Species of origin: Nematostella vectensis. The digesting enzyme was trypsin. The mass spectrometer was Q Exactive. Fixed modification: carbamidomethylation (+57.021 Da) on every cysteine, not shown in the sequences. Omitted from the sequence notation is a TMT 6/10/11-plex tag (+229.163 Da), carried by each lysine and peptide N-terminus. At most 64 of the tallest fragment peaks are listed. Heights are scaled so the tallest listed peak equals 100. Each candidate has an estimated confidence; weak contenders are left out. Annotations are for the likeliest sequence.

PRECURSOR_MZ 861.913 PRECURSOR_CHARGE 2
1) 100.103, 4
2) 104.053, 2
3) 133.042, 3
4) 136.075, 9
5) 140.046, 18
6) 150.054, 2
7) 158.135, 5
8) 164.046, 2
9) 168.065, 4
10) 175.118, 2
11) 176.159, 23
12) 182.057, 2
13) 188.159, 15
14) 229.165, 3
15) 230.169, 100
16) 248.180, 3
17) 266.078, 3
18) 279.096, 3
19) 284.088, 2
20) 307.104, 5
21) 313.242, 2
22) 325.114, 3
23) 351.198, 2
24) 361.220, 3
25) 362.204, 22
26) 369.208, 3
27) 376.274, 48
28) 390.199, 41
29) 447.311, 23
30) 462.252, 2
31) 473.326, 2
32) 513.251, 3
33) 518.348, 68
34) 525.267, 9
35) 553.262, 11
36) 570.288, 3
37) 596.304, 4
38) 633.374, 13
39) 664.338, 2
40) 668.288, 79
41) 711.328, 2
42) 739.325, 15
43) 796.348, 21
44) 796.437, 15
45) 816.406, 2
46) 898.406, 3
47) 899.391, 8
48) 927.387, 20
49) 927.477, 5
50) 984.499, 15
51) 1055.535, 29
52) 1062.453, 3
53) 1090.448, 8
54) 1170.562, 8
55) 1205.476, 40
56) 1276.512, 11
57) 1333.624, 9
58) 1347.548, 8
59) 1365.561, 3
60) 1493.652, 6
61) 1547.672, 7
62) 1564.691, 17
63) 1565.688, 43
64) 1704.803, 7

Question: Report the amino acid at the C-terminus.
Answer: K (lysine).

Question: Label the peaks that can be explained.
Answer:
y1: 376.27
y2: 447.31
y3: 518.35
y4: 633.37
y5: 796.44
y6: 927.48
y7: 984.50
y8: 1055.54
y9: 1170.56
y10: 1333.62
b1: 390.20
b2: 553.26
b3: 668.29
b4: 739.33
b5: 796.35
b6: 927.39
b7: 1090.45
b8: 1205.48
b9: 1276.51
b10: 1347.55
a1: 362.20
a2: 525.27
a4: 711.33
a6: 899.39
a7: 1062.45
YD internal: 279.10
imm(M): 104.05
imm(C(cam)): 133.04
imm(Y): 136.08
whole tag: 230.17

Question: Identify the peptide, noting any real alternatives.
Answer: CYDAGMYDAAK
Assignment confidence: 99%

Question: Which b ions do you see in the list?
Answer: b1, b2, b3, b4, b5, b6, b7, b8, b9 and b10.

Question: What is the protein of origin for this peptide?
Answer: Clathrin heavy chain (NEMVEDRAFT_v1g163153, A7RVC0), residues 1206 to 1216.